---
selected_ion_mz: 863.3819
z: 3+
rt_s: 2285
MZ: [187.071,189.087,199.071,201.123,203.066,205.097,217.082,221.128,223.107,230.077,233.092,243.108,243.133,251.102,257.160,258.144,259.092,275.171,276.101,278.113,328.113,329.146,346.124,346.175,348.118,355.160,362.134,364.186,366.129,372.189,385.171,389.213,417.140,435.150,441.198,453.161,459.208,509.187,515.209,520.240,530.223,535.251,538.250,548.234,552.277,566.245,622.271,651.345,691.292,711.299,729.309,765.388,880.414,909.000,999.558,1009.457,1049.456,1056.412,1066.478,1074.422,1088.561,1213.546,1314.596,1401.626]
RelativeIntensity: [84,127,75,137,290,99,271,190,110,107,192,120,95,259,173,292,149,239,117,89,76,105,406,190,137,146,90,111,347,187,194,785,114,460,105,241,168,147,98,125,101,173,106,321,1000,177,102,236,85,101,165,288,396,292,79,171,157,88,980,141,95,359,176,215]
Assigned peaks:
187.07	int GE
189.09	int ST
199.07	int SE-H2O
201.12	int SL
203.07	b2
205.10	int FG
217.08	int SE
223.11	int YS-CO
230.08	int DN
233.09	int YS-H2O
243.11	int NQ
243.13	int EL
251.10	int YS
257.16	y2-H2O
258.14	y2-NH3
259.09	int EE
275.17	y2
278.11	int YN
328.11	int SEE-H2O
329.15	int DNV
346.12	int SEE
346.18	int YSL-H2O
348.12	b3-H2O
364.19	int YSL
366.13	b3
372.19	y3-NH3
389.21	y3
435.15	b4-H2O
453.16	b4
459.21	int SEEL
509.19	int YSEE
535.25	y4-NH3
538.25	a5
548.23	b5-H2O
552.28	y4
566.25	b5
651.35	y5
711.30	b6-H2O
729.31	b6
765.39	y6
880.41	y7
1009.46	y8
1049.46	y9-NH3
1056.41	b9-H2O
1066.48	y9
1074.42	b9
1213.55	y10
1314.60	y11
1401.63	y12
ID: SDYSLYSEELSTFGEDNVYNQK - very strong
Modified residues: none | Error: +0.0 ppm | Intensity explained: 86% | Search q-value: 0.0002 | Species: Acetivibrio thermocellus | Measured neutral mass: 2587.124 Da

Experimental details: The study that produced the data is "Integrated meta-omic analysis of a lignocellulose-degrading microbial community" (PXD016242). The sample: organism: SEM1b microbial consortium (Ruminiclostridium thermocellum, Coprothermobacter proteolyticus, Methanothermobacter thermautotrophicus and others); material: cells from culture; medium: spruce cellulose medium; time: 18 h. Proteolysis: trypsin. Instrument: Q Exactive; fragmentation: HCD.